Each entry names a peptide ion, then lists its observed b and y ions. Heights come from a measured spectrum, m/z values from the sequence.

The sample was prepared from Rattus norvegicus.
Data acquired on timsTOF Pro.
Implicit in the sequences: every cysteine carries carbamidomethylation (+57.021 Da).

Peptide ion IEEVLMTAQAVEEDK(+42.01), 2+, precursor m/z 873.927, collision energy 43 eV
243.134; 100 b2 | 372.177; 74 b3 | 433.193; 64 y3 | 471.245; 42 b4 | 562.235; 63 y4 |
584.329; 66 b5 | 661.304; 52 y5 | 715.370; 52 b6 | 732.341; 58 y6 | 816.417; 44 b7 |
860.400; 34 y7 | 931.437; 29 y8 | 1015.513; 51 b9 | 1032.484; 57 y9 | 1086.550; 18 b10 |
1163.525; 32 y10 | 1185.618; 45 b11 | 1276.609; 18 y11

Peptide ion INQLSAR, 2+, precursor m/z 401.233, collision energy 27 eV
246.156; 31 y2 | 333.188; 33 y3 | 356.193; 25 b3 | 446.272; 27 y4 | 469.277; 39 b4 |
556.309; 34 b5 | 574.331; 100 y5 | 627.346; 10 b6 | 688.374; 37 y6

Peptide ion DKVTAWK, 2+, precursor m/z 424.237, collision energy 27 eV
333.192; 29 y2 | 343.198; 95 b3 | 404.229; 87 y3 | 505.277; 41 y4 | 515.282; 54 b5 |
604.345; 100 y5 | 701.362; 19 b6 | 732.440; 38 y6

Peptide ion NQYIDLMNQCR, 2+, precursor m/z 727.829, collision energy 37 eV
406.172; 8 b3 | 463.208; 84 y3 | 577.251; 50 y4 | 634.283; 23 b5 | 708.292; 100 y5 |
747.367; 37 b6 | 821.376; 46 y6 | 878.408; 54 b7 | 936.403; 76 y7 | 1049.487; 100 y8 |
1212.550; 47 y9

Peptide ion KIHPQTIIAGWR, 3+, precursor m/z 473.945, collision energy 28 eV
302.682; 19 b5^2 | 353.206; 20 b6^2 | 361.198; 15 y2 | 379.245; 43 b3 | 418.220; 36 y3 |
476.298; 23 b4 | 489.257; 43 y4 | 521.296; 35 y9^2 | 589.825; 25 y10^2 | 602.341; 100 y5 |
604.357; 24 b5 | 705.404; 25 b6 | 715.425; 45 y6 | 816.473; 15 y7 | 818.488; 32 b7 |
931.572; 10 b8 | 944.531; 8 y8 | 1002.609; 9 b9 | 1041.584; 2 y9

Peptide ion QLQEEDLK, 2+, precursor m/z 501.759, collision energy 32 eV
375.224; 61 y3 | 504.266; 100 y4 | 633.309; 76 y5 | 761.368; 32 y6 | 856.405; 46 b7 |
874.452; 40 y7